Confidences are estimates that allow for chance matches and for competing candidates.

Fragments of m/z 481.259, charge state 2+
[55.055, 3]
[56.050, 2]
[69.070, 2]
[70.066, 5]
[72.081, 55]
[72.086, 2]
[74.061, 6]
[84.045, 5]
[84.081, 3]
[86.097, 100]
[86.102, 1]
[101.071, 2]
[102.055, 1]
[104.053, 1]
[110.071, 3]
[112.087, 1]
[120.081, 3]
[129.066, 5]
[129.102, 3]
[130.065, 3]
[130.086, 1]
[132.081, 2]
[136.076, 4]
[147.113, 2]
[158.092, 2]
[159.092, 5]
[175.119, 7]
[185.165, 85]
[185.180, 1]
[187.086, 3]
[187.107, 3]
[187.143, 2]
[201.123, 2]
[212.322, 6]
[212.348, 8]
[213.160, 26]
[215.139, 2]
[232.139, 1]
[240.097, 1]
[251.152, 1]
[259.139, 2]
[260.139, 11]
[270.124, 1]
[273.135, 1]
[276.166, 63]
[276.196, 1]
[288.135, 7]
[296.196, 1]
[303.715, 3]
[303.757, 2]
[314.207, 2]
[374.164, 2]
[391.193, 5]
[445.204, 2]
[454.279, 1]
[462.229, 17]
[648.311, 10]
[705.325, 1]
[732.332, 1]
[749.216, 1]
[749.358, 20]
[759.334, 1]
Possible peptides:
  VITWADTR: 99%
Elemental formula: C43H68N12O13 | Monoisotopic mass: 960.5029 Da | Bonds covered: 6 of 7 | Observed mass: 960.503 Da | Stretches of unproven order: V1-I2
Peak labels: [(72.081, "immonium V"), (74.061, "immonium T"), (86.097, "immonium L/I"), (112.087, "immonium R-NH3"), (158.092, "y1-NH3"), (159.092, "immonium W"), (175.119, "y1"), (185.165, "a2"), (187.143, "internal IT-CO"), (213.160, "b2"), (215.139, "internal IT"), (259.139, "y2-NH3"), (260.139, "internal TW-CO"), (270.124, "internal TW-H2O"), (276.166, "y2"), (288.135, "internal TW"), (296.196, "b3-H2O"), (314.207, "b3"), (374.164, "y3-NH3"), (391.193, "y3"), (445.204, "y4-NH3"), (462.229, "y4"), (648.311, "y5"), (732.332, "y6-NH3"), (749.358, "y6")]

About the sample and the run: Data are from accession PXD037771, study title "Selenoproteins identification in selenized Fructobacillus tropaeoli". The sample comes from Fructobacillus tropaeoli. Recorded for this sample: strain: CRL 2034; material: cell-free extract; medium: MRSf; time: 24 h growth; extract: size-exclusion chromatography selenium peak fraction, trypsin digest. Protease for the digest: trypsin. Setup: Q Exactive HF, HCD.